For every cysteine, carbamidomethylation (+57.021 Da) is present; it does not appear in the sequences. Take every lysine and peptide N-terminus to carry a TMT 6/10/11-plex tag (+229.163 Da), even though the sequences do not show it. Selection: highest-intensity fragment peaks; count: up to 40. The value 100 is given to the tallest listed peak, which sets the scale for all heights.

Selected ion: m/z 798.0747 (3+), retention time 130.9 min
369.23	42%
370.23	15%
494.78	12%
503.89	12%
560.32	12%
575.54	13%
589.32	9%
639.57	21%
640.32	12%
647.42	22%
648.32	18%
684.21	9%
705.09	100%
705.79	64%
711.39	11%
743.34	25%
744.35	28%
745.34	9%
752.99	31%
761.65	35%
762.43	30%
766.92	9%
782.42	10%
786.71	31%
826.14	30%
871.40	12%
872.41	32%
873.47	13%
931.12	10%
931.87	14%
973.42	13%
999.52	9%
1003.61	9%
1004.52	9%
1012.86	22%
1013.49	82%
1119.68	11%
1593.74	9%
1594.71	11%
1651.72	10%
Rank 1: AAFQPNQYQMLAGPGGYPPR, 90%
Mods: only the fixed ones; Intensity explained: 40%; Backbone bonds with an ion: 8 of 19; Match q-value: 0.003; Protein match: 5'-3' exoribonuclease 2 (XRN2, Q9H0D6); Species: Homo sapiens; Cleavage: one end was not made by the enzyme; Residues whose order the peaks leave open: A1-Q4, N6-M10, A12-G13, P14-G15, P18-R20
Labelled peaks:
y3: 369.23
y3 isotope: 370.23
y5: 589.32
b4: 647.42
b10^2+: 705.09
y7: 743.34
b5: 744.35
b5 isotope: 745.34
b11^2+: 761.65
y8-18: 782.42
y9: 871.40
b16^2+: 931.12
b17-18^2+: 1003.61
b17^2+: 1012.86

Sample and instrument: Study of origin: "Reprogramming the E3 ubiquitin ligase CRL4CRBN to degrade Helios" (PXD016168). This sample is of Homo sapiens origin. Sample conditions: run type: fraction series; strain: Jurkat; material: cells; health: T-cell acute lymphoblastic leukemia cell line; time: 4 hours; tmt channels: vehicle (DMSO) x3, ALV1 1 µM, ALV2 1 µM; fraction: 1. Proteins were subjected to digestion with trypsin. Fragmentation by CID; spectra measured on Orbitrap Fusion Lumos. Low-resolution MS/MS; allow 0.5 m/z on fragment masses.